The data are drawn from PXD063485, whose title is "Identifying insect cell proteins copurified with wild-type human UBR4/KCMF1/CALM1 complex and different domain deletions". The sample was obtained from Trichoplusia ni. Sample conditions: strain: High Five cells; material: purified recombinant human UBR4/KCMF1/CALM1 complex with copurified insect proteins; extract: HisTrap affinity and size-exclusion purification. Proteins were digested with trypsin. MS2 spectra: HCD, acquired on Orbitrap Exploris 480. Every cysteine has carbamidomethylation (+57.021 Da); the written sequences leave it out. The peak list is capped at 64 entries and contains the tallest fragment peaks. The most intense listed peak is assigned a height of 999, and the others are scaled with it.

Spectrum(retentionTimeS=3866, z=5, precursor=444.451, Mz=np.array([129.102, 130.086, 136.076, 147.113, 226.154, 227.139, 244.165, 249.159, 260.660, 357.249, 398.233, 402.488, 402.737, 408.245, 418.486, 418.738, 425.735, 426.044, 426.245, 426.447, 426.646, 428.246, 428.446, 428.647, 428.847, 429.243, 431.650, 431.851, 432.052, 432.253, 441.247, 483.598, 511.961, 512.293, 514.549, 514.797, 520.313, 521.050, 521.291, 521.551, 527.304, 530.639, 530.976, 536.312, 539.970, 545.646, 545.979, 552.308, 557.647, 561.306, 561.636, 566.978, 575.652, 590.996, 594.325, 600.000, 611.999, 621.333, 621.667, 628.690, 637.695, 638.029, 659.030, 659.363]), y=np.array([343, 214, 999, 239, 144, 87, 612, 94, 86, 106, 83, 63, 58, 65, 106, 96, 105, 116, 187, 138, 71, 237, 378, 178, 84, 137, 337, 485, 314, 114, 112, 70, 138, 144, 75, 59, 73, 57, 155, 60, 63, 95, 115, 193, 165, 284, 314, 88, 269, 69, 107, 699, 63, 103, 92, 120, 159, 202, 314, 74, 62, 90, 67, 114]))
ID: M[+15.9949]QRTIVIRRDYLHYLPK (prob. 90%)
Formula: C100H164N30O25S
Theoretical neutral mass: 2217.2205 Da
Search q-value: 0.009
Protein match: Small ribosomal subunit protein uS17 (LOC113499276, A0A7E5W4F0)
Position in protein: 80-96
Protein's organism: Trichoplusia ni
Precursor neutral mass: 2217.219 Da
Residues the ladder does not order: M1-D10
Fragment matches:
| m/z | ion |
|---|---|
| 129.102 | y1-H2O |
| 130.086 | y1-NH3 |
| 136.076 | immonium Y |
| 147.113 | y1 |
| 226.154 | y2-H2O |
| 227.139 | y2-NH3 |
| 244.165 | y2 |
| 260.660 | y4++ |
| 357.249 | y3 |
| 429.243 | b10+++ |
| 431.650 | p-CH4SO^5 |
| 431.851 | p-CH4SO^5 M+1 |
| 432.052 | p-CH4SO^5 M+2 |
| 432.253 | p-CH4SO^5 M+3 |
| 483.598 | b11+++ |
| 520.313 | y4 |
| 521.291 | b12+++ |
| 566.978 | b13+++ |
| 621.333 | b14+++ |
| 621.667 | b14+++ M+1 |
| 659.030 | b15+++ |
| 659.363 | b15+++ M+1 |